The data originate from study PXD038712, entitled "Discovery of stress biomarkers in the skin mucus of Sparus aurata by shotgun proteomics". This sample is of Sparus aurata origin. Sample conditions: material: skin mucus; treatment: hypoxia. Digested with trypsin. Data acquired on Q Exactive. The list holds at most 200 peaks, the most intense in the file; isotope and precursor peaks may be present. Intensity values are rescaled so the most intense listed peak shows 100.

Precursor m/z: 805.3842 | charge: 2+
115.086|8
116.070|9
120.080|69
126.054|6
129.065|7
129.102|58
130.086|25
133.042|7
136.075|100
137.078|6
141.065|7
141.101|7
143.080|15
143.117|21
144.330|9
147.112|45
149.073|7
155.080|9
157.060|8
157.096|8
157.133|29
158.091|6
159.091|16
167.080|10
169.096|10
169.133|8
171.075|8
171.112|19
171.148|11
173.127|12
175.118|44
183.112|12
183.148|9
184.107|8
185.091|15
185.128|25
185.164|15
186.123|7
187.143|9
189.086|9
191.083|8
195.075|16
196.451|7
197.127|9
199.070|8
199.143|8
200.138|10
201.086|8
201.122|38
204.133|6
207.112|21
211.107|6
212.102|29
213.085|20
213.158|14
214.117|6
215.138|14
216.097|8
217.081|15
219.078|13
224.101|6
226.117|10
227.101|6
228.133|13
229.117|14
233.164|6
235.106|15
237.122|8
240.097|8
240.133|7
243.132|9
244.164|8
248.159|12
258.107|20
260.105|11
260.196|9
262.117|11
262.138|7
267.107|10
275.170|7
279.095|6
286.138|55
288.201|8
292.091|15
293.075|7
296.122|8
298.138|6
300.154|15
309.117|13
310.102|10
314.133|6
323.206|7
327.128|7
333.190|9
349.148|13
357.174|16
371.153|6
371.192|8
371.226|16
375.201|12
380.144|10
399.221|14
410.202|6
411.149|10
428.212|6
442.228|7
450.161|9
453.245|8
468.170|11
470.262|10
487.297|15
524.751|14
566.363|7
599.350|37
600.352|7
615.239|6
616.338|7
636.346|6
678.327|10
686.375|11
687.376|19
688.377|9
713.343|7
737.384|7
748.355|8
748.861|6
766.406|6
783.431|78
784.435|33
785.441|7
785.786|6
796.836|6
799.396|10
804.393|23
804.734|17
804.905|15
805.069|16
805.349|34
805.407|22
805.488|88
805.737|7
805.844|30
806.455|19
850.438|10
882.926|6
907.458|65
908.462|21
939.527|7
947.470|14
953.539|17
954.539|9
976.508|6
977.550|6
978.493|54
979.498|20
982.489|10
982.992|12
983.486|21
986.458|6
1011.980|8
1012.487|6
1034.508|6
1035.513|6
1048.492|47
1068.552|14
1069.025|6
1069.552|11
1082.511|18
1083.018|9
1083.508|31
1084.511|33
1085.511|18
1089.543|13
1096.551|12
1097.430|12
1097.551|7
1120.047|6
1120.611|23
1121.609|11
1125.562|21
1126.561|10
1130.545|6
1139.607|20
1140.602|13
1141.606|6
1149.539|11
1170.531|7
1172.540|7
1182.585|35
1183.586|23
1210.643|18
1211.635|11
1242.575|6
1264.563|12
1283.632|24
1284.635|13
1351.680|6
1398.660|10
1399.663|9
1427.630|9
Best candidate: NPDTGFAGYAEAQLR - 0.99
Molecular formula: C70H104N20O24
Theoretical neutral mass: 1608.7532 Da
Precursor error: +0.4 ppm
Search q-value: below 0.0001
Precursor neutral mass: 1608.754 Da
Order not shown by the fragments: A12-Q13
Assignments: immonium F at 120.080, immonium Y at 136.075, immonium Y M+1 at 137.078, y1-17 at 158.091, y1 at 175.118, a2 at 184.107, b2-17 at 195.075, b2 at 212.102, y2 at 288.201, internal-PDT-18 at 296.122, b3-18 at 309.117, b3-17 at 310.102, internal-PDT at 314.133, b3 at 327.128, internal-PDTG at 371.153, b4-17 at 411.149, internal-EAQL at 442.228, b5-17 at 468.170, y4 at 487.297, b6-17 at 615.239, y5 at 616.338, y6 at 687.376, y6 M+1 at 688.377, y14^2 at 748.355, y14^2 M+1 at 748.861, y7 at 850.438, y8 at 907.458, y8 M+1 at 908.462, y9 at 978.493, y9 M+1 at 979.498, y10 at 1125.562, y10 M+1 at 1126.561, y11 at 1182.585, y11 M+1 at 1183.586, y12 at 1283.632, y12 M+1 at 1284.635, y13 at 1398.660, y13 M+1 at 1399.663
Looks chimeric with: AIYDTPC[Carbamidomethyl]ILEDSSK (2+), giving y1 at 147.112, b2 at 185.128, y6 at 678.327, y9 at 1048.492, y10 at 1149.539, y11 at 1264.563, y12 at 1427.630